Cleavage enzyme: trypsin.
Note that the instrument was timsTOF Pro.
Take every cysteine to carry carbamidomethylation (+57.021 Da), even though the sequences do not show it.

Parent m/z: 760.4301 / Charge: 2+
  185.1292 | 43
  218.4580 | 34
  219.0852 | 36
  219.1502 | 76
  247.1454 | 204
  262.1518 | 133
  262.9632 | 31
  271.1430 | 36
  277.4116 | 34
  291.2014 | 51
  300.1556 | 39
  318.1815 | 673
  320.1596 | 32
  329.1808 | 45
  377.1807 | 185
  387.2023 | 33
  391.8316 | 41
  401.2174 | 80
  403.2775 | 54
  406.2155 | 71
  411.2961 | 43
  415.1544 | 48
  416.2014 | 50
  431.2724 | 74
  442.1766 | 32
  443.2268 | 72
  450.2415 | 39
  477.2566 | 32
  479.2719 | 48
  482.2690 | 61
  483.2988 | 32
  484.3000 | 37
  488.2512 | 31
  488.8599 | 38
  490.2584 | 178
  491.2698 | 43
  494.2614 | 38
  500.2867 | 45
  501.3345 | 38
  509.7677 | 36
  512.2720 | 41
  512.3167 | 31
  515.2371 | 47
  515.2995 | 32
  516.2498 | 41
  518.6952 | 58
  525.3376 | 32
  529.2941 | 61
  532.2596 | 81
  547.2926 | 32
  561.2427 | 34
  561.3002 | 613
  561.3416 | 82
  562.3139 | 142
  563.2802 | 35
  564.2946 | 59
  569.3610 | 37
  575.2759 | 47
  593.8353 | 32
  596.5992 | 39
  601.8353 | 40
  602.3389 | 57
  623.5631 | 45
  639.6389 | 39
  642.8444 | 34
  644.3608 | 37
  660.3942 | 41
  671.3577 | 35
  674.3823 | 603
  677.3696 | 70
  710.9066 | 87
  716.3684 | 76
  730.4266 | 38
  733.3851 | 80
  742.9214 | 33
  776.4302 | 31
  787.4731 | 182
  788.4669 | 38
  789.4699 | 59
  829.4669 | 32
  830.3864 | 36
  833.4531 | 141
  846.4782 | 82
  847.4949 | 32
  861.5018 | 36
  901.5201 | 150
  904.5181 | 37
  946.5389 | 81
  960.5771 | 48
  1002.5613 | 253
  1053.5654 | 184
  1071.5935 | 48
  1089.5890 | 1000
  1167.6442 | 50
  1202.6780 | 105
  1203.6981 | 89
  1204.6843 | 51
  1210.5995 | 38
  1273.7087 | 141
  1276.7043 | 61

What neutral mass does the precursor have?
By the relation M = (m/z − 1.00728) × 2, M is 1518.846 Da.

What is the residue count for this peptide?
Residue count: 14.

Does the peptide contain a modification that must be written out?
The answer is no.

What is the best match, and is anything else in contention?
VFALSTNLIAIDSR
Match probability: 99%

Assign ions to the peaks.
262.1518: y2, 377.1807: y3, 490.2584: y4, 561.3002: y5, 674.3823: y6, 787.4731: y7, 901.5201: y8, 1002.5613: y9, 1089.5890: y10, 1202.6780: y11, 601.8353: y11²⁺, 1273.7087: y12, 710.9066: y13²⁺, 247.1454: b2, 318.1815: b3, 431.2724: b4, 733.3851: b7, 846.4782: b8, 1071.5935: y10-H2O, 500.2867: b5-H2O, 716.3684: b7-NH3, 219.1502: a2, 185.1292: AL internal, 300.1556: AID internal, 329.1808: TNL internal, 411.2961: LIAI internal, 602.3389: y11²⁺+i

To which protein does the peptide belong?
Complement C3 (JEQ12_016412, A0A836AC75), residues 1059 to 1072 (other genes whose proteins hold it: 2).

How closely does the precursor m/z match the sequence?
The expected m/z is 760.4276, making the error +3.3 ppm.

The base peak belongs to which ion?
The signal at m/z 1089.5890 is annotated y10: the last 10 residues (STNLIAIDSR), charge 1+.

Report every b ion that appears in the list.
b2, b3, b4, b7 and b8.